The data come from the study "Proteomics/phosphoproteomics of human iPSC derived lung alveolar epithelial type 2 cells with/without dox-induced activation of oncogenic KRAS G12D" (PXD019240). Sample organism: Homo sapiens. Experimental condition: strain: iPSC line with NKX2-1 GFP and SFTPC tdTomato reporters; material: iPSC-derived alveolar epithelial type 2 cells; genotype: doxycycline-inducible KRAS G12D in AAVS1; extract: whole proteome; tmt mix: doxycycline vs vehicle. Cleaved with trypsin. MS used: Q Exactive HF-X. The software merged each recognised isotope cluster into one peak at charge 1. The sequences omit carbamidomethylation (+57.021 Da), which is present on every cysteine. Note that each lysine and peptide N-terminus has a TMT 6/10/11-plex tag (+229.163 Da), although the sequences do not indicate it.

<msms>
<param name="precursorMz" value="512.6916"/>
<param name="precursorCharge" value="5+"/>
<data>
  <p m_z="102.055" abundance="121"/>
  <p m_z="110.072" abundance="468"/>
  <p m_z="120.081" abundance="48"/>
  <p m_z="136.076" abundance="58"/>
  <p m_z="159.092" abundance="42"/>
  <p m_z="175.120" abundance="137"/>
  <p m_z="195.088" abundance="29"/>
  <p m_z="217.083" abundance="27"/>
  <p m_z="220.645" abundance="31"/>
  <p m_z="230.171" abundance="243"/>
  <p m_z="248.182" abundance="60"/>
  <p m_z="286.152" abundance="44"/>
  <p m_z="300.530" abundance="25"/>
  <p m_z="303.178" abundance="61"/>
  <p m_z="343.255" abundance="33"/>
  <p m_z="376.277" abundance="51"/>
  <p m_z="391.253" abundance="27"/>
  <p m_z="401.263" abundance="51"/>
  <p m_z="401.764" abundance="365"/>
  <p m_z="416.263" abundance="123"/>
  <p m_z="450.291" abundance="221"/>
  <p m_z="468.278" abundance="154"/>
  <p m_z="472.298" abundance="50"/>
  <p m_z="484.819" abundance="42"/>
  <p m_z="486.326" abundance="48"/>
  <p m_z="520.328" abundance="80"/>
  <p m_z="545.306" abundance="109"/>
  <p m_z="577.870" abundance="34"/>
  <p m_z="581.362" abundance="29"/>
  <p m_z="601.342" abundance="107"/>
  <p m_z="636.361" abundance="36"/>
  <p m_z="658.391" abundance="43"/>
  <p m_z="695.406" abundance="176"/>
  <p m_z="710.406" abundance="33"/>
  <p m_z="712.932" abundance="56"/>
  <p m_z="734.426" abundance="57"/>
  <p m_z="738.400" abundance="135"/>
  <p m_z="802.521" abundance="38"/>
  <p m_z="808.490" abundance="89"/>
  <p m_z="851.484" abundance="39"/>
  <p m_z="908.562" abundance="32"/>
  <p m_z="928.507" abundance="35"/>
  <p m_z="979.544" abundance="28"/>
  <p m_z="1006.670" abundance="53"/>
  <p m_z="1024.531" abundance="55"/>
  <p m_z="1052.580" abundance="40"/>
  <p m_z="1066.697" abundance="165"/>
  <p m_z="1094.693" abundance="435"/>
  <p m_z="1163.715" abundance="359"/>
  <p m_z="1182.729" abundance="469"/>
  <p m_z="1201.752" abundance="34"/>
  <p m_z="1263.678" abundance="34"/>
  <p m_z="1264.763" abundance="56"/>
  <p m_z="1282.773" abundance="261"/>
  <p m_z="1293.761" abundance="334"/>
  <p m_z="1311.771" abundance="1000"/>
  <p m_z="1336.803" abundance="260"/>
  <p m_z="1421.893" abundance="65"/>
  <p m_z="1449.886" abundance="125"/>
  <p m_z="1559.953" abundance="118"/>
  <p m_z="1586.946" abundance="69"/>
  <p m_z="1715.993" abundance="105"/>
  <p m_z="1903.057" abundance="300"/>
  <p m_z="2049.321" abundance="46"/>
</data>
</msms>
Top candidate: LEEHLQKLHEADLELQR
Posterior probability: 99%
Modifications: only the fixed ones; Formula: C107[13C]8H189N29[15N]2O34; Precursor error: -0.2 ppm; Intensity explained: 30%; Bond coverage: 15 of 16; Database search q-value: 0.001
What each peak is:
ion	m/z
imm(E)	102.055
imm(H)	110.072
y1	175.120
cleaved tag	230.171
y2-NH3	286.152
y2	303.178
b1	343.255
y3	416.263
b2	472.298
y4	545.306
b3	601.342
y5	658.391
a4	710.406
b4	738.400
b5	851.484
b6	979.544
b7	1336.803
a8	1421.893
b8	1449.886
b9	1586.946
b10	1715.993